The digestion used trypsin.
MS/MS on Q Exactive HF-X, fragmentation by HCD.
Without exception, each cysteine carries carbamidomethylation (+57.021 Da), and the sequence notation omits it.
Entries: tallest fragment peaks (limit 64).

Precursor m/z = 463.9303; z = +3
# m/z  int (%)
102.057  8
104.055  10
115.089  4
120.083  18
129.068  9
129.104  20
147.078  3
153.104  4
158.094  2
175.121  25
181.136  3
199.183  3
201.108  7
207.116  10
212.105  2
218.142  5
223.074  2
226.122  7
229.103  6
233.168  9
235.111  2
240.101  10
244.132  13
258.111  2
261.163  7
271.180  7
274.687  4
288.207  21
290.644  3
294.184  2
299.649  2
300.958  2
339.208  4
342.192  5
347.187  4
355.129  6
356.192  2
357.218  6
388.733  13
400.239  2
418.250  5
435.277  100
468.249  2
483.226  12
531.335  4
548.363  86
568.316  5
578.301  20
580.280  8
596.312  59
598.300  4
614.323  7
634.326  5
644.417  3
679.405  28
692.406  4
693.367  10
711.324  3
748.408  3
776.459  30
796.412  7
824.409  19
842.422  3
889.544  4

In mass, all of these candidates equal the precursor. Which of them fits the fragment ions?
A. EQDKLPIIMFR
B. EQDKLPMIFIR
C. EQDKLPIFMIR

B

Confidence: very high, 99%
Explained peaks: 102.057 a1, 104.055 imm(M), 120.083 imm(F), 158.094 y1-NH3, 175.121 y1, 201.108 int. PM-CO, 218.142 y3^2, 229.103 int. PM, 233.168 int. IF-CO, 240.101 b2-H2O, 244.132 int. DK, 258.111 b2, 261.163 int. IF, 271.180 y2-NH3, 274.687 y4^2, 288.207 y2, 342.192 int. LPM, 347.187 b6-H2O^2, 355.129 b3-H2O, 356.192 b6^2, 357.218 int. DKL, 388.733 y6^2, 418.250 y3-NH3, 435.277 y3, 483.226 b4-H2O, 531.335 y4-NH3, 548.363 y4, 596.312 b5-H2O, 614.323 b5, 679.405 y5, 693.367 b6-H2O, 776.459 y6, 824.409 b7-H2O, 842.422 b7, 889.544 y7